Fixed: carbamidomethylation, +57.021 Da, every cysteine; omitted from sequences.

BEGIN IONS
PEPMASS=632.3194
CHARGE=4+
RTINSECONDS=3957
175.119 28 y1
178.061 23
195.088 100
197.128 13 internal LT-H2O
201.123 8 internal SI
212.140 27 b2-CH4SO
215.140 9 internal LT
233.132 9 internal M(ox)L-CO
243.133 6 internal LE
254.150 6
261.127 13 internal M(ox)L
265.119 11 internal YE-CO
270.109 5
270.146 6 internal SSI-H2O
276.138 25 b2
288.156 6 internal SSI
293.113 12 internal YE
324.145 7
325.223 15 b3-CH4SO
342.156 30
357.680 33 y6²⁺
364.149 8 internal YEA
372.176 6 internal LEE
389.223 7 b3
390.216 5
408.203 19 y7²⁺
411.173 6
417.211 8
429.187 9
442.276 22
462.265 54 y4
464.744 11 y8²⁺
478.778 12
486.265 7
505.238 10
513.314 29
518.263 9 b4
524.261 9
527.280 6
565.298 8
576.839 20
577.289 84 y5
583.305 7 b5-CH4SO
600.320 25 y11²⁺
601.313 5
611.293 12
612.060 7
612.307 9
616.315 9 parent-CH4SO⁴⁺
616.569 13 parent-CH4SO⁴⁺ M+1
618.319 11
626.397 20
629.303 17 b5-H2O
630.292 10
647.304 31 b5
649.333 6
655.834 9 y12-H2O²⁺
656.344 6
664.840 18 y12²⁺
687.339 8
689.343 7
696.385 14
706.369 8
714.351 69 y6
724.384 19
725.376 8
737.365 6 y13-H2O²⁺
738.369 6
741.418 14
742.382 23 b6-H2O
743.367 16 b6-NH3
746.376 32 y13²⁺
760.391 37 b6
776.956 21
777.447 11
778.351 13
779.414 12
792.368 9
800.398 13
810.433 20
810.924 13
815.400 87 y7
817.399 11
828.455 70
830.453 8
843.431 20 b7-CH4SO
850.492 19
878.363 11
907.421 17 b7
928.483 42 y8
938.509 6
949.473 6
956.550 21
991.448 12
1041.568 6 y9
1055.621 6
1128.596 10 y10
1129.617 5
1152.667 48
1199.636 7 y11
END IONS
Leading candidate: KM(ox)LEEIM(ox)KYEASILTHDSSIR
Reliability: 99%
Modifications: oxidation on M2 and oxidation on M7
Calculated mass: 2525.2506 Da
Intensity explained: 53%
Protein match: Fibrinogen gamma chain (FGG, P02679)
Location: 114-134
Taxon: Homo sapiens

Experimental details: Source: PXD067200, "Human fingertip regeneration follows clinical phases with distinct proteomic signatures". Sample organism: Homo sapiens. Human fingertip amputations were treated with a silicone finger cap with a reservoir from which wound fluid was collected at regular intervals during regeneration. Wound fluid proteomes were profiled by gel-based LC-MS/MS to characterize four clinically defined regeneration phases (coagulation, hypergranulation, proliferation, epithelialization). Each wound fluid sample was separated on a gel and cut into several regions that were measured separately. Experimental condition: material: wound fluid; clinical group: fingertip amputation wound; treatment: silicone finger cap. Proteolysis: trypsin. Instrument | Q Exactive HF.